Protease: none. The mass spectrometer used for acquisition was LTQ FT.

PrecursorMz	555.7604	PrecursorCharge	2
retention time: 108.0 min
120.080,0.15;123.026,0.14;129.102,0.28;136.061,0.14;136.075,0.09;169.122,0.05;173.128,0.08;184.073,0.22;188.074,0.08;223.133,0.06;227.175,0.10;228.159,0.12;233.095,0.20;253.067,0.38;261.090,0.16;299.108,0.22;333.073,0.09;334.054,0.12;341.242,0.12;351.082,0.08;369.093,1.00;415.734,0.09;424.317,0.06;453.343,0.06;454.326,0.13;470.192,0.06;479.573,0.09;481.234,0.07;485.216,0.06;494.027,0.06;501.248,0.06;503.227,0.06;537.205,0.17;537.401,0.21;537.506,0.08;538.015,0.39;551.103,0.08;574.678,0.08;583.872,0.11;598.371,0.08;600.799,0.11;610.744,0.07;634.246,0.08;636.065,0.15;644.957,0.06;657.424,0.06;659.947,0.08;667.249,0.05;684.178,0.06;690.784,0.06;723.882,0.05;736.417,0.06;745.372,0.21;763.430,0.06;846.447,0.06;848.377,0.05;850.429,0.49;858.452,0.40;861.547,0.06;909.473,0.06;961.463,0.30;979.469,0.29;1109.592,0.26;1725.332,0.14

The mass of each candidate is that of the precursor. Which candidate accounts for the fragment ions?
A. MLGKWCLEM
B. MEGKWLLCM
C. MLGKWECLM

B, sequence MEGKWLLCM.

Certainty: confident
Ions assigned: 253.067 y2, 850.429 y7, 979.469 y8, 261.090 b2, 745.372 b6, 858.452 b7, 961.463 b8, 481.234 b8++, 233.095 a2, 501.248 int(EGKW)